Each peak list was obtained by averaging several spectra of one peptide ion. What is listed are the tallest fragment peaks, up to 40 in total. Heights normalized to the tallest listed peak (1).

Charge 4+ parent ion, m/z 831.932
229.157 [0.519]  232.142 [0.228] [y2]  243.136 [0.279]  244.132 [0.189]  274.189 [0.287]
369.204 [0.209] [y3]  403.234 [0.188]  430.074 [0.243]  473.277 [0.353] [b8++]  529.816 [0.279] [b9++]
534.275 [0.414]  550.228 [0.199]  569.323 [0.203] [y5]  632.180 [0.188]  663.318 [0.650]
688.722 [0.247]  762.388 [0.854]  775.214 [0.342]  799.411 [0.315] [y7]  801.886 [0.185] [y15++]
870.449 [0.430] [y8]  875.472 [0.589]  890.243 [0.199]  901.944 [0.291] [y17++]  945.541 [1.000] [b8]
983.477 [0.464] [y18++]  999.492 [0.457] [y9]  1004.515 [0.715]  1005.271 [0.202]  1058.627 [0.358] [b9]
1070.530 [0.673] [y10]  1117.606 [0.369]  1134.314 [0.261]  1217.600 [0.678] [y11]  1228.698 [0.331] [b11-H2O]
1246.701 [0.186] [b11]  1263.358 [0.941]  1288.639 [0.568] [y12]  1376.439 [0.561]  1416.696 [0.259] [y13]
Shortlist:
* AVNRFMLLLSTLYSLDAQAFAEATESLHGR, probability 0.99
Mods: none
Calculated mass: 3323.6972 Da
Intensity explained: 47%
From protein: Negative modulator of initiation of replication (seqA, P0AFY8)
Position in protein: 87-116
Species: Escherichia coli

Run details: The sample under study is from Escherichia coli. The data were collected using HCD fragmentation.